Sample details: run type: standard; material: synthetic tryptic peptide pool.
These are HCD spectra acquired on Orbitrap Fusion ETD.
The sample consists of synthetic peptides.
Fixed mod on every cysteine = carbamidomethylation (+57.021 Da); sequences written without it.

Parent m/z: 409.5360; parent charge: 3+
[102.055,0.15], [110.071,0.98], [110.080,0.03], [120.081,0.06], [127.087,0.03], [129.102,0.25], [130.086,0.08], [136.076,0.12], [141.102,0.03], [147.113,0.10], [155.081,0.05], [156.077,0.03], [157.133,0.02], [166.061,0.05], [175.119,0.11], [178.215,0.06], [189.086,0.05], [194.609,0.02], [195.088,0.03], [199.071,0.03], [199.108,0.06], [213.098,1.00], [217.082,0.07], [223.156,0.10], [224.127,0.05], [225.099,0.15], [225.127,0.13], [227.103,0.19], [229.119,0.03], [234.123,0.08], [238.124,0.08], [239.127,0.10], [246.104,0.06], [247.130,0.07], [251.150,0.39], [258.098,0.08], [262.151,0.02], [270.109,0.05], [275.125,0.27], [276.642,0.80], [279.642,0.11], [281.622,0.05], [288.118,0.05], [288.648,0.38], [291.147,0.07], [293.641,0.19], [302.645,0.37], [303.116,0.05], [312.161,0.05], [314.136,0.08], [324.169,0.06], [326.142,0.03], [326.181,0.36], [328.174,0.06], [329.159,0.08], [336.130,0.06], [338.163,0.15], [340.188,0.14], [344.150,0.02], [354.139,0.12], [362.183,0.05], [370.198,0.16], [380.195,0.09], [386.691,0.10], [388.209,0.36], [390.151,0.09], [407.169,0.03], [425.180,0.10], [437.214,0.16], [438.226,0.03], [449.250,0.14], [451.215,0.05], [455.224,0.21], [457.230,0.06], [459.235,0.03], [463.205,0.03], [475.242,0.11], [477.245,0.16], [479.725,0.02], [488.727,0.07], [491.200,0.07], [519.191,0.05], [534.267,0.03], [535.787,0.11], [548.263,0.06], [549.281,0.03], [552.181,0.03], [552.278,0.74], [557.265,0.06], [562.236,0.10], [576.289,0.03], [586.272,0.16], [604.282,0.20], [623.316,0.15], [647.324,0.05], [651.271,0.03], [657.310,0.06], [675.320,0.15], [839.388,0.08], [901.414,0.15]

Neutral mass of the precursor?
The m/z less the proton mass (1.00728), all multiplied by 3, is 1225.586 Da.

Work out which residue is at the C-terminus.
Residue: glycine (G).

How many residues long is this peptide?
11 residues in total.

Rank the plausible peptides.
LHHSEAPELHG (very high)

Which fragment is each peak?
E immonium at 102.06, H immonium at 110.07, int(SE-28) at 189.09, b3(2+) at 194.61, y2-18 at 195.09, int(SE-18) at 199.07, int(PE-28) at 199.11, y2 at 213.10, int(SE) at 217.08, a2 at 223.16, int(HS) at 225.10, int(PE) at 227.10, b4-18(2+) at 229.12, b4(2+) at 238.12, int(HH-28) at 247.13, b2 at 251.15, int(SEA-18) at 270.11, int(HH) at 275.13, y5(2+) at 276.64, int(SEA) at 288.12, b5-18(2+) at 293.64, b5(2+) at 302.65, y6(2+) at 312.16, y3 at 326.18, b6-18(2+) at 329.16, int(HSE-18) at 336.13, b6(2+) at 338.16, int(PEL) at 340.19, int(HSE) at 354.14, int(ELH-18) at 362.18, b3-18 at 370.20, int(ELH) at 380.20, b7(2+) at 386.69, b3 at 388.21, int(HSEA) at 425.18, y4-18 at 437.21, b8(2+) at 451.22, y4 at 455.22, b4-18 at 457.23, b4 at 475.24, int(PELH) at 477.25, y9-18(2+) at 479.73, y9(2+) at 488.73, int(HHSE) at 491.20, y5-18 at 534.27, y5 at 552.28, b10(2+) at 576.29, b5-18 at 586.27, b5 at 604.28, y6 at 623.32, a6 at 647.32, b6-18 at 657.31, b6 at 675.32, y8 at 839.39, b8 at 901.41